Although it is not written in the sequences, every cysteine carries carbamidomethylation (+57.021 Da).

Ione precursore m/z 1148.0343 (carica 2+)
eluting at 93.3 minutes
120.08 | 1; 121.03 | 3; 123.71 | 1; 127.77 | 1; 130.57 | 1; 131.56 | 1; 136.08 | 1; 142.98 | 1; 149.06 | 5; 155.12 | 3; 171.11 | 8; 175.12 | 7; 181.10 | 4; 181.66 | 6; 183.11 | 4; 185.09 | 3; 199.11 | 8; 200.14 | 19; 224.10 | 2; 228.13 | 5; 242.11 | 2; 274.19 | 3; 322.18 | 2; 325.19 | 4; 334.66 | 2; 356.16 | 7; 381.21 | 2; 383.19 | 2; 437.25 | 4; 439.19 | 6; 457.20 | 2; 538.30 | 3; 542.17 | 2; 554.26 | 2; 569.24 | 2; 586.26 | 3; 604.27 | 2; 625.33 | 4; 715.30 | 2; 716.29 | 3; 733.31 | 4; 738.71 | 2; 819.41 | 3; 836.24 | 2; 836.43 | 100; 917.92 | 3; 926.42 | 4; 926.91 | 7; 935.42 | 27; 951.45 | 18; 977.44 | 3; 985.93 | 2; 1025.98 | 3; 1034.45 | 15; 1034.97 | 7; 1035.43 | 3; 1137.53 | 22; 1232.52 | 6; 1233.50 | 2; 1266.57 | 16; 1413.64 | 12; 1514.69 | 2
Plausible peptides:
#1 NLPTPSGNTFEWDPNSTYVR	99%
PTMs: none
Mass error: -2.8 ppm
Intensity explained: 75%
Backbone bonds with an ion: 14 of 19
Protein match: Aconitate hydratase A (acn, O53166)
Position in protein: 667-686
Assigned peaks: y7 at 836.43, y16²⁺ at 935.42, y9 at 1137.53, a2 at 200.14, y8 at 951.45, y10 at 1266.57, y11 at 1413.64, int PT at 199.11, int PT-CO at 171.11, y16-NH3²⁺ at 926.91, int PSGN at 356.16, y1 at 175.12, b2 at 228.13, b3 at 325.19, y3 at 437.25, y16-H2O²⁺ at 926.42, y5 at 625.33, int PT-H2O at 181.10, y4 at 538.30, int PS at 185.09, y17-NH3²⁺ at 977.44, y2 at 274.19, y12 at 1514.69, int PTPS at 383.19, int PSGNT at 457.20, int PSG-H2O at 224.10, int PSGNTF at 604.27, int PSG at 242.11, int PTPSGN at 554.26, imm. Y at 136.08, imm. F at 120.08

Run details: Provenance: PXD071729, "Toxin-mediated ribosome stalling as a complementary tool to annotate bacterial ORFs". Organism of origin: Mycobacterium tuberculosis H37Rv. Digestion: trypsin. MS used: Orbitrap Eclipse.